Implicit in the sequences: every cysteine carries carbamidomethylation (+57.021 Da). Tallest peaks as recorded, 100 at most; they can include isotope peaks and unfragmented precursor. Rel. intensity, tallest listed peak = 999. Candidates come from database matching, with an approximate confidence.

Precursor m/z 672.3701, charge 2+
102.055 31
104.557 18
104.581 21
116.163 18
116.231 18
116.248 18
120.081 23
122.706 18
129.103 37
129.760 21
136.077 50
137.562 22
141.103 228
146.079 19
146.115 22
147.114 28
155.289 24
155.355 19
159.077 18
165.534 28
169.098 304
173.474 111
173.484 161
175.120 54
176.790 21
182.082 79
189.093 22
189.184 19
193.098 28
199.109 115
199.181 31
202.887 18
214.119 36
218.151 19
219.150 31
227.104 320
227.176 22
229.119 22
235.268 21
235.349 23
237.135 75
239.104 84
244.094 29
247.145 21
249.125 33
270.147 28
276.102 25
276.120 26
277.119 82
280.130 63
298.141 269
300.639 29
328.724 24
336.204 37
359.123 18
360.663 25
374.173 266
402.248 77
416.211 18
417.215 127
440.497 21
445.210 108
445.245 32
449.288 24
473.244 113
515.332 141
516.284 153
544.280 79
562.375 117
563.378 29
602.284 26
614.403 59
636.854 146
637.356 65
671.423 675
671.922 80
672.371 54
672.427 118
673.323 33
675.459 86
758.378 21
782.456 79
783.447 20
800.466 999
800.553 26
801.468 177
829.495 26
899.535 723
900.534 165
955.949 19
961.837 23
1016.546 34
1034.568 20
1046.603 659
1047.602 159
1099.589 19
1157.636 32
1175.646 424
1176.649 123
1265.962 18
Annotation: 102.055 imm. E | 120.081 imm. F | 141.103 a2 | 169.098 b2 | 175.120 y1 | 199.109 internal-PE-CO | 219.150 internal-FV-CO | 227.104 internal-PE | 229.119 internal-VE | 247.145 internal-FV | 249.125 internal-EF-CO | 270.147 a3 | 277.119 internal-EF | 280.130 b3-H2O | 298.141 b3 | 374.173 internal-PEF | 402.248 y3 | 417.215 a4 | 445.210 b4 | 473.244 internal-PEFV | 515.332 y4 | 516.284 a5 | 544.280 b5 | 602.284 internal-PEFVE | 614.403 y5 | 636.854 y11++ | 637.356 y11++ 13C | 672.371 p++ | 782.456 y7-H2O | 783.447 y7-NH3 | 800.466 y7 | 801.468 y7 13C | 899.535 y8 | 900.534 y8 13C | 1046.603 y9 | 1047.602 y9 13C | 1157.636 y10-H2O | 1175.646 y10 | 1176.649 y10 13C
Suggested sequence: APEFVEGVINLR
Estimated confidence: 0.99
Formula: C61H98N16O18; Error: +0.9 ppm; Bonds covered: 9 of 11; Species: Nitratidesulfovibrio vulgaris; Precursor neutral mass: 1342.726 Da; Residues whose order the peaks leave open: E6-G7, N10-L11

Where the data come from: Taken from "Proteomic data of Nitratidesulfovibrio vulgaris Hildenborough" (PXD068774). The biological source of the sample is Nitratidesulfovibrio vulgaris str. Hildenborough. The study examines how the sulfonamide antibiotic sulfamethoxazole (SMX) affects the physiology and proteome of the sulfate-reducing bacterium Nitratidesulfovibrio vulgaris Hildenborough, which transforms SMX anaerobically. Triplicate cultures grown on hydrogen plus acetate with sulfate, with or without 100 µM SMX, and SMX cultures grown with lactate and sulfate were harvested in stationary phase for label-free shotgun proteomics. Proteins were subjected to digestion with trypsin. Setup: Orbitrap Fusion, HCD.